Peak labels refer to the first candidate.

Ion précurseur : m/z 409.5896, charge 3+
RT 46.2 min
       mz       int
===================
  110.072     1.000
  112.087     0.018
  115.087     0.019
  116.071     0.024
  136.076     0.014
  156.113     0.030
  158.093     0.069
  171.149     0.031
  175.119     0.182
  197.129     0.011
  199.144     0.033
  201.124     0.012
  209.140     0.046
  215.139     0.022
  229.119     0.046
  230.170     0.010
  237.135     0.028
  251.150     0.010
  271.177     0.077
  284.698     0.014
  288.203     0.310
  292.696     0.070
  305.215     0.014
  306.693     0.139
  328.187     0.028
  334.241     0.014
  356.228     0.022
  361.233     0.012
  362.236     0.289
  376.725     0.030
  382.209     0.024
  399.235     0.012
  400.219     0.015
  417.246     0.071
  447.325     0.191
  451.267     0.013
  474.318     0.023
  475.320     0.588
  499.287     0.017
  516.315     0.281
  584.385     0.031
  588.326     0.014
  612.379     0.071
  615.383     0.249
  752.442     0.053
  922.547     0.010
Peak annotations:
m/z 175.119: y1
m/z 288.203: y2
m/z 417.246: y3
m/z 516.315: y4
m/z 615.383: y5
m/z 752.442: y6
m/z 376.725: y6++
m/z 362.236: b1
m/z 475.320: b2
m/z 612.379: b3
m/z 306.693: b3++
m/z 356.228: b4++
m/z 158.093: y1-NH3
m/z 271.177: y2-NH3
m/z 399.235: y3-H2O
m/z 400.219: y3-NH3
m/z 499.287: y4-NH3
m/z 334.241: a1
m/z 447.325: a2
m/z 584.385: a3
m/z 171.149: int. VV-CO
m/z 199.144: int. VV
m/z 201.124: int. VE-CO
m/z 209.140: int. HV-CO
m/z 229.119: int. VE
m/z 237.135: int. HV
m/z 251.150: int. LH
m/z 328.187: int. VVE
m/z 110.072: imm(H)
m/z 112.087: imm(R-NH3)
m/z 305.215: whole tag
Assignment: [+304.2071]-GLHVVEIR - 0.99
Elemental formula: C49[13C]7H96N14[15N]2O14; Calculated mass: 1225.7467 Da; Share of listed intensity explained: 93%; Backbone bonds with an ion: 7 of 7; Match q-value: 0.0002; Source protein: Small ribosomal subunit protein uS5m (MRPS5, P82675); Location: 367-374; Protein's organism: Homo sapiens; Precursor neutral mass: 1225.747 Da; Order taken from the database: none

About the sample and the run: Conditions of this sample: organism: Homo sapiens; influenza A virus; strain: A549; material: cells; fraction: F13. Cleavage enzyme: trypsin. Dissociation method: HCD.